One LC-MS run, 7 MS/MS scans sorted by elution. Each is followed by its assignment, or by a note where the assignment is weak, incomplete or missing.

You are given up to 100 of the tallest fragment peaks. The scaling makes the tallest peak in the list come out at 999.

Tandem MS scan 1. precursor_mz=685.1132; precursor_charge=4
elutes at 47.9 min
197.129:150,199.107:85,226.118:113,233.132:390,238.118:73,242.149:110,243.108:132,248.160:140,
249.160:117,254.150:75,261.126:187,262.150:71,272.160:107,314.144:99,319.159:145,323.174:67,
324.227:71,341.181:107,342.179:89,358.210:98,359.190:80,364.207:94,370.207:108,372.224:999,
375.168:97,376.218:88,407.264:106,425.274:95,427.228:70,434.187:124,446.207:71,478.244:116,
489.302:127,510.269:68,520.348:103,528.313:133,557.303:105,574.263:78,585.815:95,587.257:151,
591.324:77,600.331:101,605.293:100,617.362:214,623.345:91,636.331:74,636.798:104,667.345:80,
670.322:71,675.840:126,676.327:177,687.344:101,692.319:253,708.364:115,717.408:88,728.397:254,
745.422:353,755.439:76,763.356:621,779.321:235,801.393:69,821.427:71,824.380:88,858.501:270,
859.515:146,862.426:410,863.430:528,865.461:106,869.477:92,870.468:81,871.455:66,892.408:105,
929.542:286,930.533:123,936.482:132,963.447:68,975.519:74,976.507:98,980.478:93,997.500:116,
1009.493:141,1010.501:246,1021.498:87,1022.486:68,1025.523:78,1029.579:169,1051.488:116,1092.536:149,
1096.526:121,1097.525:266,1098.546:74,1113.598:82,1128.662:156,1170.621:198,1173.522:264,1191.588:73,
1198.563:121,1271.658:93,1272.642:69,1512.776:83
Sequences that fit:
1) M[+15.9949]LNAQLVATHKPDQGWAIQQLQTK isolated at M+2, probability 0.98
Observed mass: 2736.424 Da (M+2 peak)
Interpreted peaks: 197.129 is b2-CH4SO, 233.132 is a2, 248.160 is y2, 254.150 is internal VAT-H2O, 261.126 is b2, 272.160 is internal VAT, 314.144 is internal NAQ, 341.181 is internal KPD, 358.210 is y3-H2O, 359.190 is y3-NH3, 364.207 is y6-H2O^2+, 370.207 is internal IQQ, 375.168 is b3, 376.218 is y3, 427.228 is internal LNAQ, 446.207 is b4, 489.302 is y4, 510.269 is b5-CH4SO, 574.263 is b5, 600.331 is y5-NH3, 617.362 is y5, 623.345 is b6-CH4SO, 670.322 is b6-NH3, 687.344 is b6, 708.364 is y12^2+, 728.397 is y6-NH3, 745.422 is y6, 858.501 is y7, 929.542 is y8, 975.519 is y17^2+, 1512.776 is y13

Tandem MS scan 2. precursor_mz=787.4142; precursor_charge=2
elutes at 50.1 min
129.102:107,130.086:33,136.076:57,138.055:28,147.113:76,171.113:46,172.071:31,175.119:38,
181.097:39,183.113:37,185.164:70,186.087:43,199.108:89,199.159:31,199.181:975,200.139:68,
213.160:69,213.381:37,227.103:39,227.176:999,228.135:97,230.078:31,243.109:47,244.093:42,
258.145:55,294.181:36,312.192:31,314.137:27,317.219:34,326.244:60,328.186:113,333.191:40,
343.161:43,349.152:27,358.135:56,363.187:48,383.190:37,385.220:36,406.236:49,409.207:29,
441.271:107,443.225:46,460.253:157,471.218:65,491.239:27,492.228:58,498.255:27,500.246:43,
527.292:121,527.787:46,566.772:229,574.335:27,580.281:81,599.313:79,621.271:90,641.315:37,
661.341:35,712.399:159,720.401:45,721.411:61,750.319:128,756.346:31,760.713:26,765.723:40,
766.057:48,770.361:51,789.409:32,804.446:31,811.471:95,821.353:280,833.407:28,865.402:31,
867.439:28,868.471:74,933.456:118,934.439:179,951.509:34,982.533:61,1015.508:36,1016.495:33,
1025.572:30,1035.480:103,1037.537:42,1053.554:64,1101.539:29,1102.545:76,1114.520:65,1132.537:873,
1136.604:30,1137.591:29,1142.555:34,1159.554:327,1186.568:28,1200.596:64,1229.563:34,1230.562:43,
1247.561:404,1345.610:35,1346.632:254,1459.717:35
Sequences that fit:
1) ILVDPTLAEEESEK isolated at M+1, probability 0.90
Observed mass: 1572.814 Da (M+1 peak)
Interpreted peaks: 129.102 is y1-H2O, 130.086 is y1-NH3, 147.113 is y1, 171.113 is internal PT-CO, 181.097 is internal PT-H2O, 185.164 is internal LV-CO, 199.108 is internal PT, 199.181 is a2, 213.160 is internal LV, 227.176 is b2, 258.145 is y2-H2O, 294.181 is internal PTL-H2O, 312.192 is internal PTL, 314.137 is internal DPT, 326.244 is b3, 328.186 is internal LVD, 363.187 is y3, 441.271 is b4, 492.228 is y4, 566.772 is y10^2+, 621.271 is y5, 641.315 is internal PTLAEE, 750.319 is y6, 821.353 is y7, 934.439 is y8, 1035.480 is y9, 1114.520 is y10-H2O, 1132.537 is y10, 1229.563 is y11-H2O, 1230.562 is y11-H2O isotope, 1247.561 is y11, 1346.632 is y12, 1459.717 is y13

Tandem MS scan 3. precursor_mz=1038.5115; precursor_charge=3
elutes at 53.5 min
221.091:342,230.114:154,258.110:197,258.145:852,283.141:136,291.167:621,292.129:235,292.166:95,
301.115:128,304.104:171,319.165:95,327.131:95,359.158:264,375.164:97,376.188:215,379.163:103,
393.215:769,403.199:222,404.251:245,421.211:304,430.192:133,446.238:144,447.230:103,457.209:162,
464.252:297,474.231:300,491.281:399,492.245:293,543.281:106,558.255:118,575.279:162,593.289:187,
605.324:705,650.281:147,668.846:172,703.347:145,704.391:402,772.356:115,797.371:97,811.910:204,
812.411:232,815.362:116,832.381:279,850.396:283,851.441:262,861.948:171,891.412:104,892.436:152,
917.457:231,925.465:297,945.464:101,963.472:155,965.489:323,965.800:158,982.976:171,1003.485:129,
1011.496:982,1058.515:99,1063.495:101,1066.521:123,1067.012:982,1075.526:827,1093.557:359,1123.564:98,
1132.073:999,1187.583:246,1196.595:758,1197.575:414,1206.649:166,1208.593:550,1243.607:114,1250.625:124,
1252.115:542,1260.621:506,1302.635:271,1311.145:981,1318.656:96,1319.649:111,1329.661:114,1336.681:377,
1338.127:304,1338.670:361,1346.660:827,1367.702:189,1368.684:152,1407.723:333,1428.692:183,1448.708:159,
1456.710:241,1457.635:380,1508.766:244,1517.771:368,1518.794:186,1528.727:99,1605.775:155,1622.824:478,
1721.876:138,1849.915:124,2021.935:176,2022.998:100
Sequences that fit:
1) SLGYATQEIQGDQVNTAKDQNFVNSLSGK isolated at M+1, probability 0.99
Observed mass: 3112.513 Da (M+1 peak)
Interpreted peaks: 221.091 is internal GY, 230.114 is internal TQ, 258.110 is internal QE, 258.145 is b3, 291.167 is y3, 292.129 is internal GYA, 301.115 is internal QGD, 359.158 is internal TQE, 393.215 is a4, 403.199 is b4-H2O, 404.251 is y4, 421.211 is b4, 430.192 is internal ATQE, 464.252 is a5, 474.231 is b5-H2O, 491.281 is y5, 492.245 is b5, 575.279 is b6-H2O, 593.289 is b6, 605.324 is y6, 668.846 is y12^2+, 703.347 is b7-H2O, 704.391 is y7, 811.910 is y15^2+, 812.411 is y15^2+ isotope, 832.381 is b8-H2O, 850.396 is b8, 925.465 is y17^2+, 945.464 is b9-H2O, 963.472 is b9, 965.489 is y9, 982.976 is y18^2+, 1011.496 is y19^2+, 1066.521 is y20-H2O^2+, 1067.012 is y20-NH3^2+, 1075.526 is y20^2+, 1093.557 is y10, 1123.564 is y21-NH3^2+, 1132.073 is y21^2+, 1187.583 is y22-H2O^2+, 1196.595 is y22^2+, 1208.593 is y11, 1252.115 is y23-NH3^2+, 1260.621 is y23^2+, 1302.635 is b24-H2O^2+, 1311.145 is y24^2+, 1318.656 is y12-H2O, 1319.649 is y12-NH3, 1336.681 is y12, 1338.127 is y25-NH3^2+, 1346.660 is y25^2+, 1407.723 is y13, 1456.710 is y27^2+, 1508.766 is y14, 1605.775 is y15-NH3, 1622.824 is y15, 1721.876 is y16, 1849.915 is y17

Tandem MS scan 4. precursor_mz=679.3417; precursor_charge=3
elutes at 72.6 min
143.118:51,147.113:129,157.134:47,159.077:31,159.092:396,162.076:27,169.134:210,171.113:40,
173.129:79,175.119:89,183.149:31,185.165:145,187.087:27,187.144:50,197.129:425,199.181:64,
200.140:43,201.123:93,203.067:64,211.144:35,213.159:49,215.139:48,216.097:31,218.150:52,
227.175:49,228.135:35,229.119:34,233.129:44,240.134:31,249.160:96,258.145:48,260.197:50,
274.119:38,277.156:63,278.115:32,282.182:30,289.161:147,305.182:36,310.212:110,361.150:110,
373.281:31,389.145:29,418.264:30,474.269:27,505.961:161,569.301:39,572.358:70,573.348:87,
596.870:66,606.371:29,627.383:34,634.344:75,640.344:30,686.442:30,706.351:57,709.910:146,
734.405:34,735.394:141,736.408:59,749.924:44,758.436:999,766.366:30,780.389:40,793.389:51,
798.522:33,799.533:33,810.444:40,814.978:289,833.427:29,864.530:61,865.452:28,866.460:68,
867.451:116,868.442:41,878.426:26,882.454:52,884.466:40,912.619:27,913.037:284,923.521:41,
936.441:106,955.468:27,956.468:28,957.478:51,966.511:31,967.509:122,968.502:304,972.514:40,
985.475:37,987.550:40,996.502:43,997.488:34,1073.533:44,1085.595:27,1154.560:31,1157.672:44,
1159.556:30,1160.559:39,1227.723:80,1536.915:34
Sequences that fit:
1) YLLN[+0.9840]GSVQYNFTSEISAK isolated at M+1, probability 0.65
2) YLLNGSVQ[+0.9840]YNFTSEISAK isolated at M+1, probability 0.15
3) YLLNGSVQYN[+0.9840]FTSEISAK isolated at M+1, probability 0.10
Observed mass: 2035.003 Da (M+1 peak)
Interpreted peaks under the best match: 147.113 is y1, 200.140 is y2-H2O, 201.123 is y2-NH3, 218.150 is y2, 249.160 is a2, 277.156 is b2, 305.182 is y3, 418.264 is y4, 634.344 is y6, 735.394 is y7, 882.454 is y8, 996.502 is y9, 1159.556 is y10, 1160.559 is y10 isotope

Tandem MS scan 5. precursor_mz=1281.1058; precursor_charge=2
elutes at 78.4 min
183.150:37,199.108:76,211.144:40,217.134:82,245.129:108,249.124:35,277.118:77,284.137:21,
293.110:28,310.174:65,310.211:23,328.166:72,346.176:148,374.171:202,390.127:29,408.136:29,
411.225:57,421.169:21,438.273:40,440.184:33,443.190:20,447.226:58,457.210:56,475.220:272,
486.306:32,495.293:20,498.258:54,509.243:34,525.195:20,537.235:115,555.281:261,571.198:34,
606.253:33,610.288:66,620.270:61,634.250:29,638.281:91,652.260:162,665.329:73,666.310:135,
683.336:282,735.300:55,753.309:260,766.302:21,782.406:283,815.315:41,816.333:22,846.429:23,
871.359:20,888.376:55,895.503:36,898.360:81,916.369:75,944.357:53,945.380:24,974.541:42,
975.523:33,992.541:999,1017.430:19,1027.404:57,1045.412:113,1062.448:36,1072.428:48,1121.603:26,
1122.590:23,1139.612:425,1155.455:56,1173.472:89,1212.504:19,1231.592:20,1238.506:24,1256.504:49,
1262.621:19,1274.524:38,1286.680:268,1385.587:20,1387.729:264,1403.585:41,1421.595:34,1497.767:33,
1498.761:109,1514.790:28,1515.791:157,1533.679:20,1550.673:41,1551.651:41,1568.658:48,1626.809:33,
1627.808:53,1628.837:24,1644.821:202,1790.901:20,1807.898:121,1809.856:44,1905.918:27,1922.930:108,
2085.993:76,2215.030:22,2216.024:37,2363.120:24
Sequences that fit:
1) TPFEYDYEQTFFPIVQGSTYK isolated at M+1, probability 0.99
Observed mass: 2560.197 Da (M+1 peak)
Interpreted peaks: 183.150 is internal PI-CO, 199.108 is b2, 211.144 is internal PI, 217.134 is internal PF-CO, 245.129 is internal PF, 249.124 is internal TF, 277.118 is internal FE, 310.174 is y2, 310.211 is internal PIV, 328.166 is b3-H2O, 346.176 is b3, 374.171 is internal PFE, 411.225 is y3, 421.169 is internal YEQ, 438.273 is internal PIVQ, 440.184 is internal FEY, 447.226 is a4, 457.210 is b4-H2O, 475.220 is b4, 495.293 is internal PIVQG, 498.258 is y4, 537.235 is internal PFEY, 555.281 is y5, 610.288 is a5, 620.270 is b5-H2O, 638.281 is b5, 652.260 is internal PFEYD, 665.329 is y6-H2O, 666.310 is y6-NH3, 683.336 is y6, 735.300 is b6-H2O, 753.309 is b6, 782.406 is y7, 888.376 is a7, 898.360 is b7-H2O, 916.369 is b7, 974.541 is y9-H2O, 975.523 is y9-NH3, 992.541 is y9, 1027.404 is b8-H2O, 1045.412 is b8, 1121.603 is y10-H2O, 1122.590 is y10-NH3, 1139.612 is y10, 1155.455 is b9-H2O, 1173.472 is b9, 1256.504 is b10-H2O, 1274.524 is b10, 1286.680 is y11, 1387.729 is y12, 1403.585 is b11-H2O, 1421.595 is b11, 1497.767 is y13-H2O, 1498.761 is y13-NH3, 1515.791 is y13, 1551.651 is b12-NH3, 1568.658 is b12, 1626.809 is y14-H2O, 1627.808 is y14-NH3, 1644.821 is y14, 1807.898 is y15, 1905.918 is y16-NH3, 1922.930 is y16, 2085.993 is y17, 2215.030 is y18, 2216.024 is y18 isotope

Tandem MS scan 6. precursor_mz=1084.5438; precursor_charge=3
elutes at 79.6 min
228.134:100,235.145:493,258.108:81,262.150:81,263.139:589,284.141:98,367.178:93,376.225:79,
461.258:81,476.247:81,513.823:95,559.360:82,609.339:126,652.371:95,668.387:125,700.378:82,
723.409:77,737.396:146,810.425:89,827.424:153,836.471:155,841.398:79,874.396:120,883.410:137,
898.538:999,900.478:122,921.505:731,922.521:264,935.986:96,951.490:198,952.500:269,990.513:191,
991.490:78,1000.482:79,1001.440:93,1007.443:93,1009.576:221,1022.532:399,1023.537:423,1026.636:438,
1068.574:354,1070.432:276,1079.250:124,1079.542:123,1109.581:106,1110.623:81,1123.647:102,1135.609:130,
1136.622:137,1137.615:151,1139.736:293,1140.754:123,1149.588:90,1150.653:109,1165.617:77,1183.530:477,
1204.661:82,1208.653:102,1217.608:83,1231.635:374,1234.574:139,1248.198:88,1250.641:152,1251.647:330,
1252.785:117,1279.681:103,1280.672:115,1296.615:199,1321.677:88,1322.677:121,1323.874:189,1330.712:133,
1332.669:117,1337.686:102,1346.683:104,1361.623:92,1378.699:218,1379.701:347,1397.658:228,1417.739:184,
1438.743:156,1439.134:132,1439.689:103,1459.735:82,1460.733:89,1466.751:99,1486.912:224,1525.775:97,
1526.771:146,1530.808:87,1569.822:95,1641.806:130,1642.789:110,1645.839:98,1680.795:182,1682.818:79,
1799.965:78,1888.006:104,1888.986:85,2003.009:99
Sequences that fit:
1) VYLSDGNGDITINN[+0.9840]KDLSVYFPTATLQYK isolated at M+1, probability 0.55
2) VYLSDGNGDITIN[+0.9840]NKDLSVYFPTATLQYK isolated at M+1, probability 0.35
Protein match: Small ribosomal subunit protein uS9 (rpsI, A0A1H4MR61)
Position in protein: 17-45
Observed mass: 3250.610 Da (M+1 peak)
Interpreted peaks under the best match: 235.145 is a2, 263.139 is b2, 376.225 is b3, 461.258 is y8^2+, 652.371 is y5, 700.378 is y12-H2O^2+, 723.409 is y6, 921.505 is y8, 935.986 is y16-H2O^2+, 1068.574 is y9, 1165.617 is y20^2+, 1231.635 is y10, 1251.647 is y22^2+, 1330.712 is y11, 1417.739 is y12, 1530.808 is y13, 1645.839 is y14, 1888.986 is y16, 2003.009 is y17

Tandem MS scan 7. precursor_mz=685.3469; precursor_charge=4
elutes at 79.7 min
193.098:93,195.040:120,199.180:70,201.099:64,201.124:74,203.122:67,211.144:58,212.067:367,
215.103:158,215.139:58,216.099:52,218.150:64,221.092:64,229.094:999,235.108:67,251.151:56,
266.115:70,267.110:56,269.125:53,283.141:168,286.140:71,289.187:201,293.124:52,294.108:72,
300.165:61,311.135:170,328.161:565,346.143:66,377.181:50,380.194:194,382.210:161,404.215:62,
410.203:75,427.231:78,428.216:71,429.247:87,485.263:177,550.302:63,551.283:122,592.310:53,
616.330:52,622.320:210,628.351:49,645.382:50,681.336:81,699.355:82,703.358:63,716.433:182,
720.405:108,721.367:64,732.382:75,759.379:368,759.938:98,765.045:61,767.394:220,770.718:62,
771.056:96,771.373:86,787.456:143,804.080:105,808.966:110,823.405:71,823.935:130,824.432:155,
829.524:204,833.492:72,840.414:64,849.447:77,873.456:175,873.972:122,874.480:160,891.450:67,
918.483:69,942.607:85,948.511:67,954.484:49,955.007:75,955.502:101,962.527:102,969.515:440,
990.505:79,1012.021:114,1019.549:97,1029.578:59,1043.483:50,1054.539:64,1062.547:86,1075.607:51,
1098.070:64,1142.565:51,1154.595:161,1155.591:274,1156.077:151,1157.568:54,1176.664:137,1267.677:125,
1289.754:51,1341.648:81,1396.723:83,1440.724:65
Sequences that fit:
1) NNVVDATNYVLHELGQPLHAFDAAK isolated at M+2, probability 0.95
2) NNVVDATN[+0.9840]YVLHELGQPLHAFDAAK isolated at M+1, probability 0.05
The 1 Da shift has two readings: isotope or deamidation.
Protein match: Phenylalanine--tRNA ligase beta subunit (pheT, A0ABY0UA74)
Position in protein: 260-284
Observed mass: 2737.358 Da (M+2 peak)
Interpreted peaks under the best match: 201.099 is a2, 201.124 is y2-NH3, 211.144 is internal PL, 212.067 is b2-NH3, 215.103 is internal VD, 216.099 is internal TN, 218.150 is y2, 229.094 is b2, 251.151 is internal LH, 267.110 is internal HE, 283.141 is internal GQP, 286.140 is internal VDA, 289.187 is y3, 300.165 is a3, 311.135 is b3-NH3, 328.161 is b3, 377.181 is internal NYV, 380.194 is y7^2+, 404.215 is y4, 410.203 is b4-NH3, 427.231 is b4, 428.216 is y8-NH3^2+, 485.263 is y9^2+, 551.283 is y5, 622.320 is y6, 681.336 is internal PLHAFD, 732.382 is y20^3+, 759.379 is y7, 767.394 is y14^2+, 770.718 is y21^3+, 771.056 is y21^3+ isotope, 823.935 is y15^2+, 824.432 is y15^2+ isotope, 840.414 is b23^3+, 955.007 is y17^2+, 955.502 is y17^2+ isotope, 969.515 is y9, 1012.021 is y18^2+, 1062.547 is y19^2+, 1098.070 is y20^2+, 1154.595 is y11, 1155.591 is y21^2+, 1267.677 is y12, 1396.723 is y13

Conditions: The sample originates from Maribacter sp. MAR_2009_72. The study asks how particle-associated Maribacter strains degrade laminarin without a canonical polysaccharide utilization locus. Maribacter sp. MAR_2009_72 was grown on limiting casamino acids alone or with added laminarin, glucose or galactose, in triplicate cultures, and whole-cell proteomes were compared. Protease: trypsin. How were the spectra acquired? On Q Exactive HF, using HCD.